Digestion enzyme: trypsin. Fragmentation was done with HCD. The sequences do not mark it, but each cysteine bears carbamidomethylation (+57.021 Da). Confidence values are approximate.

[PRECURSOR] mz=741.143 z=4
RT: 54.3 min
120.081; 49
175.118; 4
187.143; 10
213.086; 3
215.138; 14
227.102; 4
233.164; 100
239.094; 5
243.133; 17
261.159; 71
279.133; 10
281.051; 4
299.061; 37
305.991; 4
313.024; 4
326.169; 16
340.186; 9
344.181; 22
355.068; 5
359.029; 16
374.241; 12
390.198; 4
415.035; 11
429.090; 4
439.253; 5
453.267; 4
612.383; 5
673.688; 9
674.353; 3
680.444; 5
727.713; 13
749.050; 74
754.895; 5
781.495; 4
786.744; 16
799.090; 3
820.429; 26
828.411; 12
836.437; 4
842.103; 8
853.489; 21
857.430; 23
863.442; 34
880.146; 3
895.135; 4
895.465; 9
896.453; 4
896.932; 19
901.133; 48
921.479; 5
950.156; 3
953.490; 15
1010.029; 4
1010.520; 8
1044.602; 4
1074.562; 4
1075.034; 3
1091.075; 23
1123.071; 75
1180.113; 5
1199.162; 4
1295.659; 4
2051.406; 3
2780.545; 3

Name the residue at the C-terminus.
Arginine [R].

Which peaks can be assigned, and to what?
- 175.118: y1
- 612.383: y6
- 853.489: y9
- 754.895: y15++
- 828.411: y16++
- 896.932: y17++
- 953.490: y18++
- 1010.029: y19++
- 673.688: y19+++
- 1123.071: y21++
- 749.050: y21+++
- 786.744: y22+++
- 820.429: y23+++
- 863.442: y24+++
- 901.133: y25+++
- 950.156: y26+++
- 261.159: b2
- 374.241: b3
- 921.479: y18-CH4SO++
- 1091.075: y21-CH4SO++
- 1075.034: b19-NH3++
- 233.164: a2
- 187.143: internal TL-CO
- 215.138: internal TL
- 227.102: internal PE
- 243.133: internal LE
- 326.169: internal LET-H2O
- 340.186: internal LPE
- 344.181: internal LET
- 453.267: internal LPEL
- 120.081: immonium F

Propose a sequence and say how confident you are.
LFLETLPELLHM(ox)SRPAEDGPSPGALVR (very strong, 99%)

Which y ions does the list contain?
y1, y6, y9, y15, y16, y17, y18, y19, y21, y22, y23, y24, y25 and y26.

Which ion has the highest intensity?
The ion a2 accounts for m/z 233.164: the first 2 residues (LF), charge 1+, minus CO.